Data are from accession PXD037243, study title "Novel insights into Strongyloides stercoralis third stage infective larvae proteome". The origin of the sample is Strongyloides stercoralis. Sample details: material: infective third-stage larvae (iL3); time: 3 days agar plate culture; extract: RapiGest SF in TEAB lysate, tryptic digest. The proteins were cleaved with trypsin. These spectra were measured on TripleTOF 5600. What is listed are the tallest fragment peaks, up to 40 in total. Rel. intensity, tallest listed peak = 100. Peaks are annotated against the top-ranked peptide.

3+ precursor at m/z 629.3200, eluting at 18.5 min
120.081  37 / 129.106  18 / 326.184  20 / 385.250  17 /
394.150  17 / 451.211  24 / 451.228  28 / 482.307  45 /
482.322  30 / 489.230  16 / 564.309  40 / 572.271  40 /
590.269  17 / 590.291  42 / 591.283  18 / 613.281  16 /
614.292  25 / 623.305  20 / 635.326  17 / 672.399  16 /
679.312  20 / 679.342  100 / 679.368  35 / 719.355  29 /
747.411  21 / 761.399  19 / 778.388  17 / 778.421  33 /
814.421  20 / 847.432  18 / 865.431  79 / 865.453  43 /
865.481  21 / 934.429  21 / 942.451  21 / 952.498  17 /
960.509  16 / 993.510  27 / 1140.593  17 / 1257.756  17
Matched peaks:
- y3 +FER, 451.228
- y4 +L, 564.309
- y5 +D, 679.342
- y6 +V, 778.421
- y7 +S, 865.431
- y8 +Q, 993.510
- y7-H2O, 847.432
- parent-H2O+++, 623.305
- immonium F, 120.081
Putative peptide: GVPVEYTFQSVDLFER
How sure: fairly confident, 90%
Modifications: none
Molecular formula: C87H128N20O27
Mass error: +6.6 ppm
Share of listed intensity explained: 35%
Precursor neutral mass: 1884.938 Da